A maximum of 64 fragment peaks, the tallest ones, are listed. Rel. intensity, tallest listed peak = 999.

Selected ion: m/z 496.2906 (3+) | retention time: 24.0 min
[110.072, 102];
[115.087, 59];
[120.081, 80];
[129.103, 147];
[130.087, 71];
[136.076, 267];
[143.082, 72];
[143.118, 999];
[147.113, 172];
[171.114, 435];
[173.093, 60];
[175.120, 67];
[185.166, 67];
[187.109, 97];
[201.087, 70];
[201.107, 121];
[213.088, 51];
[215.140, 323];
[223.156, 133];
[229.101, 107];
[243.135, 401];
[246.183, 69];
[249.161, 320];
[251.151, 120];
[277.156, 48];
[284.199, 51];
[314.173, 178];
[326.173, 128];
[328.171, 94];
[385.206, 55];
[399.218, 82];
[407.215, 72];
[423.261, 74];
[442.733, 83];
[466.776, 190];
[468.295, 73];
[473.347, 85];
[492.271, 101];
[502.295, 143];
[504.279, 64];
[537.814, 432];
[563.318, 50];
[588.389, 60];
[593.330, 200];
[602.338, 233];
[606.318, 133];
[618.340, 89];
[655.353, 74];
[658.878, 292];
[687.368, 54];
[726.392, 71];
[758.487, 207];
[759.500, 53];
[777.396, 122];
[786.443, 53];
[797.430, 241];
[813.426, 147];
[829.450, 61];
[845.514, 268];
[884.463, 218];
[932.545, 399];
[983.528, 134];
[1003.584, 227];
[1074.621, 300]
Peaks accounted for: 147.113: y(1)+ | 246.183: y(2)+ | 473.347: y(4)+ | 758.487: y(7)+ | 845.514: y(8)+ | 423.261: y(8)++ | 932.545: y(9)+ | 466.776: y(9)++ | 1003.584: y(10)+ | 502.295: y(10)++ | 1074.621: y(11)+ | 537.814: y(11)++ | 602.338: y(12)++ | 658.878: y(13)++ | 171.114: b(2)+ | 284.199: b(3)+ | 129.103: y(1)-H2O+ | 130.087: y(1)-NH3+ | 593.330: y(12)-H2O++ | 143.118: a(2)+ | 115.087: AA-CO internal | 143.082: AA internal | 173.093: EA-CO internal | 201.087: EA internal | 215.140: LE-CO internal | 243.135: LE internal | 314.173: LEA internal
Peptide: AVLEAASSGLDKVVK
Confidence: almost certain
Mass error: +6.5 ppm; Share of listed intensity explained: 61%; Backbone bonds with an ion: 10 of 14; Precursor neutral mass: 1485.850 Da; Stretches of unproven order: A1-V2, G9-D11, K12-V13

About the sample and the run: Species listed for the study: Nitratidesulfovibrio vulgaris str. Hildenborough and Methanococcus maripaludis S2. Conditions of this sample: material: whole cells; medium: CCMA medium, anaerobic, 37 °C; time: stationary phase. Cleavage enzyme: trypsin. Tandem mass spectra were obtained on Orbitrap Exploris 480 by means of HCD fragmentation.